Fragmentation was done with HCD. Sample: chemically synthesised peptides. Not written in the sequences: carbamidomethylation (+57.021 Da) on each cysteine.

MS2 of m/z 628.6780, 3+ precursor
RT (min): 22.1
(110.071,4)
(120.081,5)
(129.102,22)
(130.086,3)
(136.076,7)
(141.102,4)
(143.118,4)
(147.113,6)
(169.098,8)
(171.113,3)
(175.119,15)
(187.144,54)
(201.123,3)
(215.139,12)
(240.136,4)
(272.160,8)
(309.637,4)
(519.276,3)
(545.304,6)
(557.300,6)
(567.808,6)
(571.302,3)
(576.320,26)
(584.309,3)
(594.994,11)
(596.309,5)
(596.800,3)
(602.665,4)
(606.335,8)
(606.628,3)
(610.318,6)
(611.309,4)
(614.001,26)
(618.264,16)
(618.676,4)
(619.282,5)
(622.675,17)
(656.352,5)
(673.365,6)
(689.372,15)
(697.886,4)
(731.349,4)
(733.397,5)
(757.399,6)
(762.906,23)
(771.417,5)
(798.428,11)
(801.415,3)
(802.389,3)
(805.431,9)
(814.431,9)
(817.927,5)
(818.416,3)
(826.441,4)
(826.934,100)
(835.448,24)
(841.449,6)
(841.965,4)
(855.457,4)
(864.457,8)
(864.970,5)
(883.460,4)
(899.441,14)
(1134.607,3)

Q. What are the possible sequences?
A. TLGAFSRPPQRQPVSSR
Match confidence: 99%
Other candidates: n/a

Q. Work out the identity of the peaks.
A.
ion	m/z
immonium F	120.081
internal LG-CO	143.118
internal LG	171.113
y1	175.119
a2	187.144
b2	215.139
b3	272.160
b10-H2O(2+)	519.276
y5	545.304
y15(3+)	557.300
y10-NH3(2+)	567.808
y10(2+)	576.320
y16(3+)	594.994
b11(2+)	606.335
p-H2O(3+)	622.675
y6	673.365
y12-NH3(2+)	689.372
y12(2+)	697.886
b7	733.397
y13-NH3(2+)	762.906
y13(2+)	771.417
y14-NH3(2+)	798.428
y15-H2O(2+)	826.441
y15-NH3(2+)	826.934
y15(2+)	835.448
b16(2+)	855.457
y10-NH3	1134.607